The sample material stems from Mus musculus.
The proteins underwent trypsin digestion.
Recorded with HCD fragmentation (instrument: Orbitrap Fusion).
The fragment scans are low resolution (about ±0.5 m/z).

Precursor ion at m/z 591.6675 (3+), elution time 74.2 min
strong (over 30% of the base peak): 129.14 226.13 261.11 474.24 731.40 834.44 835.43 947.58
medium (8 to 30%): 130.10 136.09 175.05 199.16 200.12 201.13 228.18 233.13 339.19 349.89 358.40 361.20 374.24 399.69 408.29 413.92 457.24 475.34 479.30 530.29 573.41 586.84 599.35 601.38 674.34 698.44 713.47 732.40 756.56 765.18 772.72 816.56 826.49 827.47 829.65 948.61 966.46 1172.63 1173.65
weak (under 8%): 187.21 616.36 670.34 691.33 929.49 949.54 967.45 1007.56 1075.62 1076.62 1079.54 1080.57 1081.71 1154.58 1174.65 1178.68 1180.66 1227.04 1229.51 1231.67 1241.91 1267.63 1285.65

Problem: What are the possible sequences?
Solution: VKPYLPQICGTVLWR
How sure: firm

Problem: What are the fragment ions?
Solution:
* 136.09 = immonium Y
* 175.05 = y1
* 228.18 = b2
* 349.89 = b6(2+)
* 361.20 = y2
* 413.92 = b7(2+)
* 457.24 = y3-NH3
* 474.24 = y3 or y8(2+)
* 573.41 = y4 or a5
* 586.84 = y10(2+)
* 601.38 = b5
* 670.34 = a6
* 674.34 = y5
* 698.44 = b6
* 713.47 = y6-H2O
* 731.40 = y6
* 732.40 = y6 M+1
* 826.49 = b7
* 827.47 = b7 M+1
* 834.44 = y7
* 835.43 = y7 M+1
* 929.49 = y8-H2O
* 947.58 = y8
* 948.61 = y8 M+1
* 1075.62 = y9
* 1076.62 = y9 M+1
* 1081.71 = b10-H2O
* 1154.58 = y10-H2O
* 1172.63 = y10
* 1173.65 = y10 M+1
* 1285.65 = y11

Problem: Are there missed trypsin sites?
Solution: Missed cleavages: none.